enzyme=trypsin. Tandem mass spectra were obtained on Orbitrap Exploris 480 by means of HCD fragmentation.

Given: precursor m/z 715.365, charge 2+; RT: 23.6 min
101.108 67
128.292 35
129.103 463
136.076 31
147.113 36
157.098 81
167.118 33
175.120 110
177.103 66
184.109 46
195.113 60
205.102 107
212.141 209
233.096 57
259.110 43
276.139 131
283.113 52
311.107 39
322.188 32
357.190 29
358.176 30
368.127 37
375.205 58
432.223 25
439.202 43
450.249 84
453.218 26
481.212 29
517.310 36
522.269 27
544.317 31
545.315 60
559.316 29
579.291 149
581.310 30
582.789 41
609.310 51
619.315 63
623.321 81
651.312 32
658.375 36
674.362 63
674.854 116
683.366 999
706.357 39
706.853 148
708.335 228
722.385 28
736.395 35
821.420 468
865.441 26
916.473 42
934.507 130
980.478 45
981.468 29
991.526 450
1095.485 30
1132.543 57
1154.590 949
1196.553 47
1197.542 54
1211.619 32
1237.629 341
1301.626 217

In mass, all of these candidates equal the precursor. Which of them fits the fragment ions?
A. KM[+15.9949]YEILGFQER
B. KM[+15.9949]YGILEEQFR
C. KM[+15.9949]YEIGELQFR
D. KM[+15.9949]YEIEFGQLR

KM[+15.9949]YGILEEQFR, option B.

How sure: firm, 99%
What each peak is: a1 101.108; Y immonium 136.076; y1 175.120; b2-CH4SO 212.141; b2-NH3 259.110; b2 276.139; int M[+15.9949]Y-CO 283.113; int M[+15.9949]Y 311.107; y2 322.188; int M[+15.9949]YG 368.127; b3-CH4SO 375.205; b4-CH4SO 432.223; b3 439.202; y3 450.249; int M[+15.9949]YGI 481.212; b5-CH4SO 545.315; y4 579.291; b5 609.310; y10-CH4SO 2+ 619.315; y10 2+ 651.312; parent-CH4SO 2+ 683.366; parent-H2O 2+ 706.357; parent-NH3 2+ 706.853; y5 708.335; y6 821.420; y7 934.507; b8 980.478; y8 991.526; y9 1154.590; y10-CH4SO 1237.629; y10 1301.626